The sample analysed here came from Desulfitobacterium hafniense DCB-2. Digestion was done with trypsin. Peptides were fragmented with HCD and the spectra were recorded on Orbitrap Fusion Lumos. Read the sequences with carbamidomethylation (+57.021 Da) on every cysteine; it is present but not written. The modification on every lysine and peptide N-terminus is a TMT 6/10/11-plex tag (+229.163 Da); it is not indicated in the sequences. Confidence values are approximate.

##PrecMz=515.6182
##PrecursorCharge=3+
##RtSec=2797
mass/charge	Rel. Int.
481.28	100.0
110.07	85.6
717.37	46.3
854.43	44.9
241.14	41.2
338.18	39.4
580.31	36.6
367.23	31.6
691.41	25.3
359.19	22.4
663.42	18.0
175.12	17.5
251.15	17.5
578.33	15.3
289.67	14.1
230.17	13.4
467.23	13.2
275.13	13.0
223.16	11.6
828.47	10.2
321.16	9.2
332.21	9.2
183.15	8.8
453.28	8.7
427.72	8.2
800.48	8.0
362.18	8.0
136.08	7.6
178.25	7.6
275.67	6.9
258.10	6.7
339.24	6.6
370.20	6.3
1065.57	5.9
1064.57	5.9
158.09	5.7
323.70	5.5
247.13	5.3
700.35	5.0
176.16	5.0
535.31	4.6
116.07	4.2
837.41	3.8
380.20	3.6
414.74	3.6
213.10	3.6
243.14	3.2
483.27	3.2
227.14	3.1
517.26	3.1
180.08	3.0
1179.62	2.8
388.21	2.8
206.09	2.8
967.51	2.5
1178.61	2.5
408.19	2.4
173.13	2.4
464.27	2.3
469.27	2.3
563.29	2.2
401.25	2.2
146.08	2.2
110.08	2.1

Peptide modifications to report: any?
No, none.

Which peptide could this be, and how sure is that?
{"HNPIHHLEYR": 0.99}

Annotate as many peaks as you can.
ion	m/z
b2	481.28
imm(H)	110.07
y5	717.37
y6	854.43
b2²⁺	241.14
y2	338.18
y4	580.31
b1	367.23
b4	691.41
y5²⁺	359.19
a4	663.42
y1	175.12
IH internal	251.15
b3	578.33
b3²⁺	289.67
cleaved tag	230.17
y3	467.23
HH internal	275.13
IH-CO internal	223.16
b5	828.47
y2-NH3	321.16
a2	453.28
y6²⁺	427.72
a5	800.48
HLE-H2O internal	362.18
imm(Y)	136.08
a1	339.24
y8 M+1	1065.57
y8	1064.57
y1-NH3	158.09
HH-CO internal	247.13
y5-NH3	700.35
y6-NH3	837.41
HLE internal	380.20
b5²⁺	414.74
LE internal	243.14
b6²⁺	483.27
HHLE internal	517.26
y9 M+1	1179.62
IHH internal	388.21
y7	967.51
y9	1178.61
y4-NH3	563.29

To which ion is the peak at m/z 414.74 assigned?
Assignment for m/z 414.74: b5²⁺, i.e. the first 5 residues (HNPIH), charge 2+.